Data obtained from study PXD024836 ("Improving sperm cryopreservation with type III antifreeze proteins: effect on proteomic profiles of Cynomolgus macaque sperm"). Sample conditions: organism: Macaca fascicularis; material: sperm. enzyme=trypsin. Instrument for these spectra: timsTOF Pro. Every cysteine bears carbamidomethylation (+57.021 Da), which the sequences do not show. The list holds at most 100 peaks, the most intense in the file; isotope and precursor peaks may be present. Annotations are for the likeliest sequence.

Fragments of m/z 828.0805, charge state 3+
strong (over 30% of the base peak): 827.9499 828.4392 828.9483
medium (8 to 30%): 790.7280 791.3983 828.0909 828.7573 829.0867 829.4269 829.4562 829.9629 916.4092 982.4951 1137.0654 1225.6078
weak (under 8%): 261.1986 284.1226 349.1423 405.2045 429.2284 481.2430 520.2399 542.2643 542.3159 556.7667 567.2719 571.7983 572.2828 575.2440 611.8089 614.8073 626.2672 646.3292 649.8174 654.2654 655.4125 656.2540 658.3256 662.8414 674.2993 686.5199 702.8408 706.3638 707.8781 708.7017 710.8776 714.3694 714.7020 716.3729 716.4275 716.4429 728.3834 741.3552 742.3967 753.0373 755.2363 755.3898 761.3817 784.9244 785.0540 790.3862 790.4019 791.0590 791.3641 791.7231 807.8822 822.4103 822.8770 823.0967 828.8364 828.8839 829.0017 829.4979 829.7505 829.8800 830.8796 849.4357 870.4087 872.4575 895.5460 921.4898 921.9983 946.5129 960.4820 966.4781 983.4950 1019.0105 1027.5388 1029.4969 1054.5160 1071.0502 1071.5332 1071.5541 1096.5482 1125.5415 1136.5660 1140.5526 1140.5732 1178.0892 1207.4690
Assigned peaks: y4 = 405.2045 | y5 = 542.2643 | y12-NH3^2 = 611.8089 | y20^3 = 714.3694 | y20^3+i = 714.7020 | y7 = 741.3552 | precursor-NH3^3 = 822.4103 | precursor^3 = 828.0909 | b8 = 916.4092 | y17^2 = 921.4898 | y17^2+i = 921.9983 | y9 = 982.4951 | y9+i = 983.4950 | y19-NH3^2 = 1019.0105 | y19^2 = 1027.5388 | b9 = 1029.4969 | y20^2 = 1071.0502 | y20^2+i = 1071.5541 | b20^2 = 1096.5482 | b10-NH3 = 1125.5415 | y21^2 = 1136.5660 | y11 = 1140.5732 | b11-H2O = 1225.6078
Shortlist:
* IPMSPDQFLLTVSALQQAHNSGK | 0.90
Mods: none
Molecular formula: C109H176N30O34S
Precursor error: -19.7 ppm
Backbone bonds with an ion: 12 of 22
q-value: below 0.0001
Observed mass: 2481.220 Da
Order not shown by the fragments: I1-P2, P5-D6, Q7-F8, L10-V12, S13-A14, L15-Q16, Q17-A18, S21-K23